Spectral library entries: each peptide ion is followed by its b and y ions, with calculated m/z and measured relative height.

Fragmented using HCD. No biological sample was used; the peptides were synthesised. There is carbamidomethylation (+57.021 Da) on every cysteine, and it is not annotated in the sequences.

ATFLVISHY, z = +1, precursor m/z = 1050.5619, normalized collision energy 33
<pre>
(319.14 0.977) = y2
(320.16 0.491) = b3
(406.17 0.865) = y3
(433.24 1.000) = b4
(519.26 0.428) = y4
(532.31 0.604) = b5
(618.32 0.199) = y5
(645.40 0.124) = b6
</pre>

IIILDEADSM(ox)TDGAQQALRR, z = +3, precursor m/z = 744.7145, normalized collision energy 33
<pre>
(175.12 0.159) = y1
(227.18 1.000) = b2
(340.26 0.199) = b3
(450.26 0.437) = y8^2+
(507.78 0.029) = y9^2+
(675.33 0.356) = y12^2+
(732.85 0.131) = y13^2+
(768.37 0.173) = y14^2+
(832.89 0.251) = y15^2+
(890.40 0.552) = y16^2+
(899.52 0.205) = y8
(946.94 0.510) = y17^2+
(1003.48 0.507) = y18^2+
</pre>

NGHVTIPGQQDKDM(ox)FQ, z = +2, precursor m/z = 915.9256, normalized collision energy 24
<pre>
(147.08 0.038) = y1
(294.14 0.025) = y2
(309.13 0.167) = b3
(408.20 0.205) = b4
(441.18 0.028) = y3
(509.25 0.136) = b5
(556.21 0.022) = y4
(622.33 0.527) = b6
(684.30 0.040) = y5
(769.36 0.086) = b14^2+
(799.33 0.035) = y6
(830.39 0.251) = y14^2+
(842.89 0.210) = b15^2+
(858.90 0.044) = y15^2+
(1032.52 0.022) = b10
(1112.47 0.020) = y9
(1147.55 0.022) = b11
(1209.52 1.000) = y10
(1275.64 0.020) = b12
(1322.60 0.072) = y11
(1390.67 0.026) = b13
(1423.65 0.159) = y12
(1522.72 0.059) = y13
</pre>

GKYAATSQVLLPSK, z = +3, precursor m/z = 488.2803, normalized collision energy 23
<pre>
(147.11 0.037) = y1
(166.10 0.006) = y3^2+
(186.12 0.142) = b2
(222.64 0.021) = y4^2+
(234.14 0.041) = y2
(246.13 0.004) = b5^2+
(279.19 0.082) = y5^2+
(296.66 0.066) = b6^2+
(328.72 0.132) = y6^2+
(331.20 0.754) = y3
(340.17 0.057) = b7^2+
(349.19 0.040) = b3
(392.75 0.084) = y7^2+
(404.20 0.200) = b8^2+
(420.22 0.100) = b4
(436.27 0.067) = y8^2+
(444.28 0.527) = y4
(453.74 0.159) = b9^2+
(486.79 0.029) = y9^2+
(491.26 0.145) = b5
(510.28 0.051) = b10^2+
(522.31 0.096) = y10^2+
(557.37 1.000) = y5
(557.83 0.236) = y11^2+
(566.82 0.022) = b11^2+
(592.31 0.166) = b6
(615.35 0.003) = b12^2+
(639.36 0.012) = y12^2+
(656.43 0.528) = y6
(679.34 0.077) = b7
(784.49 0.081) = y7
(807.40 0.273) = b8
(871.52 0.028) = y8
(906.47 0.095) = b9
(972.57 0.003) = y9
(1019.55 0.026) = b10
(1043.61 0.004) = y10
</pre>